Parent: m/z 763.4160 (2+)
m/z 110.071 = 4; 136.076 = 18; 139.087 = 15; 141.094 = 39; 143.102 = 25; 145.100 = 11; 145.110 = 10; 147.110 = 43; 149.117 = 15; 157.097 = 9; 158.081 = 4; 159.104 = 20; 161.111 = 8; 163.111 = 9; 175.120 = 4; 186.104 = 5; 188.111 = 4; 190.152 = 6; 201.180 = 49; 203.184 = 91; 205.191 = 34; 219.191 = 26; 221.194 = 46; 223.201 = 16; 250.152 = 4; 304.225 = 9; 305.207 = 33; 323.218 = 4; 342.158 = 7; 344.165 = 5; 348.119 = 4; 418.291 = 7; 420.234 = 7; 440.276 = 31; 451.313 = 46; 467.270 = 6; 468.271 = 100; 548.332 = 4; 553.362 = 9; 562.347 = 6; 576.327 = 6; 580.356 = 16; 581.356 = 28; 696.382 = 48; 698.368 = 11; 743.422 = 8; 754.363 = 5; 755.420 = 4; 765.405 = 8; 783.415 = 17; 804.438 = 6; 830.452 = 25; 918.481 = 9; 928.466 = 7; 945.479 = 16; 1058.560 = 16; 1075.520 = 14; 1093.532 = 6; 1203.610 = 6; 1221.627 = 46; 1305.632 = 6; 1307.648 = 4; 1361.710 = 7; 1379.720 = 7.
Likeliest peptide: [iTRAQ8plex]-YIDSYEK[iTRAQ8plex] (prob. 99%)
Mods: an iTRAQ 8-plex tag on the N-terminus and an iTRAQ 8-plex tag on K7
Elemental formula: C56[13C]14H108N14[15N]2O21
Calculated mass: 1524.8285 Da
Mass error: -7.3 ppm
Cleavages seen: 6 of 6
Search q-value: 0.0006
Observed mass: 1524.817 Da
Cleavage: one end was not made by the enzyme
What each peak is: immonium Y (136.076); a1 (440.276); y1 (451.313); b1 (468.271); a2 (553.362); y2-H2O (562.347); y2 (580.356); b2 (581.356); b3 (696.382); y3 (743.422); a4 (755.420); b4-H2O (765.405); b4 (783.415); y4 (830.452); b5-H2O (928.466); y5 (945.479); y6 (1058.560); b6 (1075.520)

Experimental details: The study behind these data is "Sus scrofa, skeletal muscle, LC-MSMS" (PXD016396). Sample from Sus scrofa domesticus. Recorded for this sample: run type: fraction series; strain: Duroc x Landrace x Large White crossbred; material: longissimus dorsi skeletal muscle; multiplexed diets: control (1.31% lysine), lysine deficiency (0.83% lysine), lysine rescue, pooled reference; fraction: 8. The digesting enzyme was trypsin. Instrument and fragmentation method: Orbitrap Fusion, HCD.